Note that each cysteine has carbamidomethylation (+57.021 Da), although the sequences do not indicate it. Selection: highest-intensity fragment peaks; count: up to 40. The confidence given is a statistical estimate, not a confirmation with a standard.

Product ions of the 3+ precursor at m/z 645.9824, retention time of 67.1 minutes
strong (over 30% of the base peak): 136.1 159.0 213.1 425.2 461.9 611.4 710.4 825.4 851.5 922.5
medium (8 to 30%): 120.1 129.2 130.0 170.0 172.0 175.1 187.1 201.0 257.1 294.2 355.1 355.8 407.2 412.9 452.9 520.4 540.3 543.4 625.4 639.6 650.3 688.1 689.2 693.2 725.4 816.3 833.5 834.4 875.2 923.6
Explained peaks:
175.1: y1 +R
425.2: y3 +HL
213.1: y3 2+
540.3: y4 +D
611.4: y5 +A
710.4: y6 +V
355.8: y6 2+
825.4: y7 +D
922.5: y8 +P
461.9: y8 2+
543.4: y9 2+ +Y
172.0: b1 +(carb)-Q
650.3: b5
851.5: b7 +SN
407.2: y3-H2O
452.9: y8-H2O 2+
833.5: b7-H2O
834.4: b7-NH3
257.1: a2
816.3: b14-NH3 2+ or b14-H2O 2+
136.1: imm Y
923.6: y8 iso1
Top candidate: (carb)-QLDHLSNYPDVADHLR
Probability: 80%
Neutral mass: 1934.925 Da

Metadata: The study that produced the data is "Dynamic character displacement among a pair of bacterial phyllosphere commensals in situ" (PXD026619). Organisms in this study: Rhizobium sp. Leaf68 and Sphingomonas sp. Leaf257. Protease: trypsin. Measured on Orbitrap Fusion (HCD). Fragments were measured at unit resolution, so match them within 0.5 m/z.